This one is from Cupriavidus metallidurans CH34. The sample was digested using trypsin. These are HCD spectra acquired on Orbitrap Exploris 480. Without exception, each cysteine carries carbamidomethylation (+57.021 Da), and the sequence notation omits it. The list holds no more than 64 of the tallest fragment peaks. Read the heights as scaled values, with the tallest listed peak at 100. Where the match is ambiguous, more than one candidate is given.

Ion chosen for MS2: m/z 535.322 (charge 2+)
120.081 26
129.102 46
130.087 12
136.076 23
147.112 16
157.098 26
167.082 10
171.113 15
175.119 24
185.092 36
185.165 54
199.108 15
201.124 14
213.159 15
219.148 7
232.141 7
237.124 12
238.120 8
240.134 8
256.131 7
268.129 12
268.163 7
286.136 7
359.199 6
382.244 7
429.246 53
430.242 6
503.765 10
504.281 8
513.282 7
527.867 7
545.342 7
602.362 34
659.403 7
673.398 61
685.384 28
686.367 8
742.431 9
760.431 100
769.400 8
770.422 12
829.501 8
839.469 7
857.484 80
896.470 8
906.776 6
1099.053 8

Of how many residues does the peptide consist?
Its length is 11 residues.

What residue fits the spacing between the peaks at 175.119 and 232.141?
The interval measures 57.022 and matches glycine (G), residue mass 57.021.

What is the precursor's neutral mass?
Evaluating 2 × (m/z − 1.00728) gives 1068.629 Da.

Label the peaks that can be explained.
y1+ +R = 175.119, y2+ +G = 232.141, y5+ +SLI = 545.342, y6+ +G = 602.362, y7+ +A = 673.398, y8+ +S = 760.431, y9+ +P = 857.484, y9++ = 429.246, b2+ +VL = 213.159, y9-H2O+ = 839.469, a2+ = 185.165, PS-CO internal = 157.098, PS-H2O internal = 167.082, IG internal = 171.113, PS internal = 185.092, SL internal = 201.124, PSA-H2O internal = 238.120, PSA internal = 256.131

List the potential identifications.
1) VLPSAGSLIGR (0.99)

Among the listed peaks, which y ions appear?
y1, y2, y5, y6, y7, y8 and y9.

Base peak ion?
You are looking at y8+ at m/z 760.431, which corresponds to the last 8 residues (SAGSLIGR), charge 1+.

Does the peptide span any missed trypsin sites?
Missed cleavages: none.